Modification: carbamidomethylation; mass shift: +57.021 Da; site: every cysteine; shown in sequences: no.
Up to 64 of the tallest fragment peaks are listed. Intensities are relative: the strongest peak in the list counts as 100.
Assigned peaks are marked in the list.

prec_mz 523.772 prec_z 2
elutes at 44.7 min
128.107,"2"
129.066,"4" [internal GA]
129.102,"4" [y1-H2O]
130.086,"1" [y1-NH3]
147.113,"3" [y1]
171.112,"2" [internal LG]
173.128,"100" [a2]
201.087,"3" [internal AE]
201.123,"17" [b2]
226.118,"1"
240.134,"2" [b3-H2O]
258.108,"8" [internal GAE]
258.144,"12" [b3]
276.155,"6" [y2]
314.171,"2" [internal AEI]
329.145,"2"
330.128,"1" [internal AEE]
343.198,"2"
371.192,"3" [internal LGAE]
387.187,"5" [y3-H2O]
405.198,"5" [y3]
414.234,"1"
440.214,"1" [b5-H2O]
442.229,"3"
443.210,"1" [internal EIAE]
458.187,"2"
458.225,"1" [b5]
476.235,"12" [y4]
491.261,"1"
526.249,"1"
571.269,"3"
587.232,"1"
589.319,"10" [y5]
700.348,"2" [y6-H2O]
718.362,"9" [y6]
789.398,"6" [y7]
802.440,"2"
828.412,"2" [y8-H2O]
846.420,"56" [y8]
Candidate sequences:
1) SLGAEIAEEK - 99%
Modifications: none
Chemical formula: C44H75N11O18
Calculated monoisotopic mass: 1045.5292 Da
Share of listed intensity explained: 93%
Backbone bonds with an ion: 8 of 9
Organism: Trichoplusia ni
Neutral mass: 1045.529 Da
Stretches of unproven order: S1-L2

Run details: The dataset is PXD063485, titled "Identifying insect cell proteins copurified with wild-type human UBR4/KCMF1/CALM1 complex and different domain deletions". Species of origin: Trichoplusia ni. Sample conditions: strain: High Five cells; material: purified recombinant human UBR4/KCMF1/CALM1 complex with copurified insect proteins; extract: HisTrap affinity and size-exclusion purification. Proteins were subjected to digestion with trypsin. MS/MS on Orbitrap Exploris 480, fragmentation by HCD.